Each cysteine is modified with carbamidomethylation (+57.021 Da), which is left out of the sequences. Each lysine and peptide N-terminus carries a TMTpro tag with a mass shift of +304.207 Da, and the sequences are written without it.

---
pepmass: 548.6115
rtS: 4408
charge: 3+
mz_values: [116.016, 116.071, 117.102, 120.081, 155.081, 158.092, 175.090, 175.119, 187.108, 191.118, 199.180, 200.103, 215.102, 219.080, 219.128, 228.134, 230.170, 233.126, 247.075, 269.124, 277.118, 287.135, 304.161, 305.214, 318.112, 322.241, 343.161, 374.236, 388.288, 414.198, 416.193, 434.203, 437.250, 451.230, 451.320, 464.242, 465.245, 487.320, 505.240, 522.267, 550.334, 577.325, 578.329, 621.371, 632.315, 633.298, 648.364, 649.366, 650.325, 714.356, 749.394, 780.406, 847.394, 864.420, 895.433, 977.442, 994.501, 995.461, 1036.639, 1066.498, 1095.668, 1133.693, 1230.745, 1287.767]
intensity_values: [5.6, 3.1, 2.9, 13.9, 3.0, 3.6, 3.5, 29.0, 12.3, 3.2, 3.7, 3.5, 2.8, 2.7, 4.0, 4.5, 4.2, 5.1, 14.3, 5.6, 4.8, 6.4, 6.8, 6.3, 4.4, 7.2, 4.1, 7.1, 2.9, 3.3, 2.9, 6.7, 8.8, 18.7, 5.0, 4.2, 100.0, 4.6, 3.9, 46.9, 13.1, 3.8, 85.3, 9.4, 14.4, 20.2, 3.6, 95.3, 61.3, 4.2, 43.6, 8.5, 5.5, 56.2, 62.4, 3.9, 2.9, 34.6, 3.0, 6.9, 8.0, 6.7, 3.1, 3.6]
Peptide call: CLAMDVQAFER
Conf.: almost certain
Modified residues: only the fixed ones
Elemental formula: C64[13C]7H115N17[15N]2O21S2
Theoretical neutral mass: 1642.8132 Da
Backbone bonds with an ion: 10 of 10
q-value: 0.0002
Protein match: cAMP-dependent protein kinase type II-beta regulatory subunit (Prkar2b, P12369)
Protein positions: 371-381
Protein's organism: Rattus norvegicus
Observed mass: 1642.813 Da
Stretches of unproven order: none
Fragment ions: {"175.119": "y1+", "304.161": "y2+", "451.230": "y3+", "522.267": "y4+", "650.325": "y5+", "749.394": "y6+", "864.420": "y7+", "995.461": "y8+", "1066.498": "y9+", "465.245": "b1+", "578.329": "b2+", "649.366": "b3+", "780.406": "b4+", "895.433": "b5+", "994.501": "b6+", "158.092": "y1-NH3+", "287.135": "y2-NH3+", "434.203": "y3-NH3+", "505.240": "y4-NH3+", "632.315": "y5-H2O+", "633.298": "y5-NH3+", "847.394": "y7-NH3+", "977.442": "y8-H2O+", "437.250": "a1+", "550.334": "a2+", "621.371": "a3+", "187.108": "int. DV-CO", "200.103": "int. QA", "215.102": "int. DV", "219.080": "int. MD-CO", "228.134": "int. VQ", "247.075": "int. MD", "277.118": "int. FE", "318.112": "int. AMD", "343.161": "int. DVQ", "414.198": "int. DVQA", "120.081": "imm F", "305.214": "whole tag"}

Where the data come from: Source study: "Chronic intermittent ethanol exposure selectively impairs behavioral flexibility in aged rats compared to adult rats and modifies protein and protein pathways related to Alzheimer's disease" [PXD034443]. Sample source (organism): Rattus norvegicus. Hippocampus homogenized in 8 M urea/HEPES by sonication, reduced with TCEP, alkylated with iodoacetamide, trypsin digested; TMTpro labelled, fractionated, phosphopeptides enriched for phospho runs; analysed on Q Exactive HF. Sample conditions: material: hippocampus; time: young adult (8 weeks old at start); tmt mix: ethanol gavage and water gavage rats; fraction: 24. The sample was digested using trypsin. What were the spectra measured on? Q Exactive HF.